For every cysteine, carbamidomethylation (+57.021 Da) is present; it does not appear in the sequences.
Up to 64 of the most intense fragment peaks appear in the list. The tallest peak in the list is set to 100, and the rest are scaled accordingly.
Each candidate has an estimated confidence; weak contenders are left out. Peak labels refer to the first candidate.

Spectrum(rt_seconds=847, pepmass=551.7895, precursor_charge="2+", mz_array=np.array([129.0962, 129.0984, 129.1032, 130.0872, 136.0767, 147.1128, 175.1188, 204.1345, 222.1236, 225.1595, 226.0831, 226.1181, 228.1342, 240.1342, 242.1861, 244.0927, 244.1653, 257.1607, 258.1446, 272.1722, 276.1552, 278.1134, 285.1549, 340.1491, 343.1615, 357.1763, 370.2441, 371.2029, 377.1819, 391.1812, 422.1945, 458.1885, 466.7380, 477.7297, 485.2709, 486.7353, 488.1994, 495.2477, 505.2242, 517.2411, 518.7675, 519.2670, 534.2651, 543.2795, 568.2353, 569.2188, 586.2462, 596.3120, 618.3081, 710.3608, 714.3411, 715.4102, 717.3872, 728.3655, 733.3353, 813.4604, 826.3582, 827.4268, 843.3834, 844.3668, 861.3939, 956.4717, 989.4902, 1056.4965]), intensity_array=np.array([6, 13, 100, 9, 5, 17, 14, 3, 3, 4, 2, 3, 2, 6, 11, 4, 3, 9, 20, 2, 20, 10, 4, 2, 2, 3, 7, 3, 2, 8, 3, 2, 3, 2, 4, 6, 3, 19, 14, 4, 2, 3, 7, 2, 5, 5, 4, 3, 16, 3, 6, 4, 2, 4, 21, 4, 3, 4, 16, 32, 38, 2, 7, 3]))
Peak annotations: 129.1032 is y1-H2O; 861.3939 is y7; 844.3668 is y7-NH3; 733.3353 is y6; 276.1552 is y2; 258.1446 is y2-H2O; 495.2477 is y8++; 147.1128 is y1; 618.3081 is y5; 843.3834 is y7-H2O; 505.2242 is y4; 242.1861 is b2; 130.0872 is y1-NH3; 257.1607 is int. KQ; 391.1812 is y3; 370.2441 is b3; 989.4902 is y8; 486.7353 is y8-NH3++; 244.0927 is int. QD; 225.1595 is b2-NH3; 827.4268 is b7; 485.2709 is b4; 488.1994 is y4-NH3; 357.1763 is int. QDL; 422.1945 is y7-H2O++; 228.1342 is int. LN; 956.4717 is b8; 458.1885 is int. DLND; 343.1615 is int. DLN; 543.2795 is prec-NH3++
Putative peptide: LKQDLNDEK
Certainty: confident
Modifications: none | Calculated mass: 1101.5666 Da | Explained intensity: 73% | Backbone bonds with an ion: 8 of 8 | Protein: Thyroid receptor-interacting protein 11 (TRIP11, Q15643) | Observed mass: 1101.564 Da | Stretches of unproven order: none

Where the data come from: Species sampled: Homo sapiens. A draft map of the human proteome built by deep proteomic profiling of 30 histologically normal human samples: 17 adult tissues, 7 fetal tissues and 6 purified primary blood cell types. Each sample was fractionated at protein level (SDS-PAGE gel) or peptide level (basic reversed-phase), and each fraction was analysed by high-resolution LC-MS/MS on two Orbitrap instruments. Conditions of this sample: clinical group: histologically normal; time: fetal; material: gut; extract: basic reversed-phase peptide fractionation; method: basic reversed-phase fractionation, LTQ Orbitrap Elite; fraction: 09. Cleaved with trypsin. Fragmentation: HCD.